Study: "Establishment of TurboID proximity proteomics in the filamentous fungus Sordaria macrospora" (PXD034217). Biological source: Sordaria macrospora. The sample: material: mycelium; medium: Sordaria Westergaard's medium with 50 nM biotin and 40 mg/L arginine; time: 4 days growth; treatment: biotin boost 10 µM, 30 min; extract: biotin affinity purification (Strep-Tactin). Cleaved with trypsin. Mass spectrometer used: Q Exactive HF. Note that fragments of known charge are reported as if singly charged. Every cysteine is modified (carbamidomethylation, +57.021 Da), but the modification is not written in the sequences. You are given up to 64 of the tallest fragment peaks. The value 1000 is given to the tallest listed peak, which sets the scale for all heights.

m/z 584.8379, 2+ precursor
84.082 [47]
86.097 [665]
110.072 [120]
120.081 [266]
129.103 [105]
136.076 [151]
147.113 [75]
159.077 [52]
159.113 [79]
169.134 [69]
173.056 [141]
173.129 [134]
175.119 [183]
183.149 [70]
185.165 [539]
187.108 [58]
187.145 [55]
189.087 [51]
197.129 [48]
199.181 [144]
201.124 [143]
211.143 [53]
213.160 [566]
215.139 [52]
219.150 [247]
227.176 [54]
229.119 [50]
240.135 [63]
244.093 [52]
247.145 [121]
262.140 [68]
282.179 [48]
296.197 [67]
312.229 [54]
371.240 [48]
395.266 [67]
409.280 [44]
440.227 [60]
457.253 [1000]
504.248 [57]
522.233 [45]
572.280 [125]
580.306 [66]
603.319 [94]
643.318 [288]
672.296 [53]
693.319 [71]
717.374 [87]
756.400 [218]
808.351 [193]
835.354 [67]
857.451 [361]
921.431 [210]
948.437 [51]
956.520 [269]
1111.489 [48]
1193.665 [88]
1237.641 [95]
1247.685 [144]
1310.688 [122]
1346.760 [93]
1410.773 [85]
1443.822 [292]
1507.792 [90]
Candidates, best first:
1. LVVTLADPNAR, 0.99
Elemental formula: C51H89N15O16 | Precursor error: +0.1 ppm | Explained intensity: 52% | Species: Sordaria macrospora | Neutral mass: 1167.661 Da | Residues the ladder does not order: L1-V2, P8-A10
Assigned peaks: 175.12 [y(1)]; 457.25 [y(4)]; 572.28 [y(5)]; 643.32 [y(6)]; 756.40 [y(7)]; 857.45 [y(8)]; 956.52 [y(9)]; 213.16 [b(2)]; 312.23 [b(3)]; 440.23 [y(4)-NH3]; 395.27 [b(4)-H2O]; 185.17 [a(2)]; 173.13 [internal VT-CO]; 187.15 [internal TL-CO]; 197.13 [internal TL-H2O]; 201.12 [internal VT]; 215.14 [internal TL]; 86.10 [imm(L/I)]